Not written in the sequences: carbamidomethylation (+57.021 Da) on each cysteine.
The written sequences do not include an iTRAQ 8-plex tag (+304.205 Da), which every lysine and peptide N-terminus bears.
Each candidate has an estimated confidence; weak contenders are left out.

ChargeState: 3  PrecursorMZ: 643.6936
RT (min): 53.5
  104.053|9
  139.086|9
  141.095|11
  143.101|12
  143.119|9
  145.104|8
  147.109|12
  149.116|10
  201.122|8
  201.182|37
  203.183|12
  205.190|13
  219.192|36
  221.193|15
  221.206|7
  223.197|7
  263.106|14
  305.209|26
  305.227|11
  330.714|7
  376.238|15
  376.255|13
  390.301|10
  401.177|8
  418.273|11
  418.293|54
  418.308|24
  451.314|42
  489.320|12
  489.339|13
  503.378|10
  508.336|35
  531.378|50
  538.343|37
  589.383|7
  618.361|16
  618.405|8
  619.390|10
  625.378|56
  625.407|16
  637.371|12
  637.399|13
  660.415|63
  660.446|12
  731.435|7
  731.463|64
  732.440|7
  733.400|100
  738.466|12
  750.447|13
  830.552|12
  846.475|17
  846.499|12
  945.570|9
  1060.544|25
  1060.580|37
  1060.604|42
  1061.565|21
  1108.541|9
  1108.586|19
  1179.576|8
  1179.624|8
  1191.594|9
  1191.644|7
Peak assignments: 733.400: b(4)+; 451.314: y(1)+; 508.336: y(2)+; 1108.586: b(7)+; 376.255: b(1)+; 489.339: b(2)+; 637.371: y(3)+; 846.499: b(5)+; 1179.624: b(8)+
Candidate peptides: {"ALEDIFDAIEGK": "almost certain, 99%"}
PTMs: only the fixed ones; Theoretical neutral mass: 1928.0716 Da; Matched intensity: 20%; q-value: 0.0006; Source protein: Carnitine O-palmitoyltransferase 2, mitochondrial (CPT2, A0ABI7ZFI8); Taxon: Felis catus

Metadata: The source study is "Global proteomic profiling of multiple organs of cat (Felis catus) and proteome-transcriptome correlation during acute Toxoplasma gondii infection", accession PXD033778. Species: Felis catus. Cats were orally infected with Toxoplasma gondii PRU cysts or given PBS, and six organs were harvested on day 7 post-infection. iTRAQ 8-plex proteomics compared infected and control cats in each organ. Recorded for this sample: time: 7 days post-infection. The digesting enzyme was trypsin. The mass spectrometer was TripleTOF 5600.